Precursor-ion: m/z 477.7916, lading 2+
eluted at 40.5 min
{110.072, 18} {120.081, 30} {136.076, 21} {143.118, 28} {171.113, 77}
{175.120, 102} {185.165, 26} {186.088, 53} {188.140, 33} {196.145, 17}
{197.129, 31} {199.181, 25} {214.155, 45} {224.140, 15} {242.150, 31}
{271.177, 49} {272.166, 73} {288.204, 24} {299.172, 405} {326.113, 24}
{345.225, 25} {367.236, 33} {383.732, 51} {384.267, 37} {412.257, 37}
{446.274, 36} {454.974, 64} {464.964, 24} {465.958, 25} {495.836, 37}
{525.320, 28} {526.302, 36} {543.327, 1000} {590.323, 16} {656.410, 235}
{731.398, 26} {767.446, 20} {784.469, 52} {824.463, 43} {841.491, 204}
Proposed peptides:
  LGQLPTGIR, probability 99%
PTMs: none; Elemental formula: C42H75N13O12; Monoisotopic mass: 953.5658 Da; Matched intensity: 84%; Bonds covered: 8 of 8; Protein's organism: Homo sapiens; Measured neutral mass: 953.569 Da; Stretches of unproven order: none
Fragment matches: y1 (175.120), y2 (288.204), y3 (345.225), y4 (446.274), y5 (543.327), y5^2 (272.166), y6 (656.410), y7 (784.469), y8 (841.491), b2 (171.113), b3 (299.172), b4 (412.257), y5-18 (525.320), y5-17 (526.302), y7-17 (767.446), y7-18^2 (383.732), y8-17 (824.463), a2 (143.118), a3 (271.177), int(GQ) (186.088), int(QL-28) (214.155), int(QL) (242.150)

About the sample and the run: Sample from Homo sapiens. Fragment ions were generated by HCD.